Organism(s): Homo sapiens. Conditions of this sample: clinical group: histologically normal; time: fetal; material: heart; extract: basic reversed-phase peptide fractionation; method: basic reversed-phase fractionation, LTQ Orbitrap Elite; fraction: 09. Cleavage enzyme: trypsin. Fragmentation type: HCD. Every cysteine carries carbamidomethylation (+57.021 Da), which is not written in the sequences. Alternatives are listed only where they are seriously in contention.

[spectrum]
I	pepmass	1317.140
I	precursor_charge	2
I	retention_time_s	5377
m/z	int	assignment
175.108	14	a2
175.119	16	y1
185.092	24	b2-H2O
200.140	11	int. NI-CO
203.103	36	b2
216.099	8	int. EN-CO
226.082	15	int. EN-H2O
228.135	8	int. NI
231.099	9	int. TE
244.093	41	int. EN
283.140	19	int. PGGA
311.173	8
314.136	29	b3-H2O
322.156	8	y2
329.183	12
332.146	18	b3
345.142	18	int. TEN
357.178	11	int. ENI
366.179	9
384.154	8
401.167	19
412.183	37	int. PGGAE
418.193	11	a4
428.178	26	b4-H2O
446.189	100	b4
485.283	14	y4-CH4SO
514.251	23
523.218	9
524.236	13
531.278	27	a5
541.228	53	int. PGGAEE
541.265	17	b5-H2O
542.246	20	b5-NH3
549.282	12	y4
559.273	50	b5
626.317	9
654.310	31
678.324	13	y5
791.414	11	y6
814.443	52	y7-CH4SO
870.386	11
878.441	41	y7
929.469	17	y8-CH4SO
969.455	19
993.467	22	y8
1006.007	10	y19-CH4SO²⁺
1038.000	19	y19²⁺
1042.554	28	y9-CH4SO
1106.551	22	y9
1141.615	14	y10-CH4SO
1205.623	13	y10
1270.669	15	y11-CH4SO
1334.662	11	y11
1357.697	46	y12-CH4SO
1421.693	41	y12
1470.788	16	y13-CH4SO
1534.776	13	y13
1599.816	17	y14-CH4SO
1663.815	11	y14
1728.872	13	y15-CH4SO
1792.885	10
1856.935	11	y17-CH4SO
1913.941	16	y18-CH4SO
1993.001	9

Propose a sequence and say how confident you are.
TTENIPGGAEEISEVLDSLENLM[Oxidation]R, 99%

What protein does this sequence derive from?
Dystrophin (DMD, P11532), residues 1291 to 1314.

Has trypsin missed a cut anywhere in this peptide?
Count: 0.

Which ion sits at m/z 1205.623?
Assignment for m/z 1205.623: y10, i.e. the last 10 residues (VLDSLENLMR), charge 1+.

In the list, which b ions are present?
b2, b3, b4 and b5.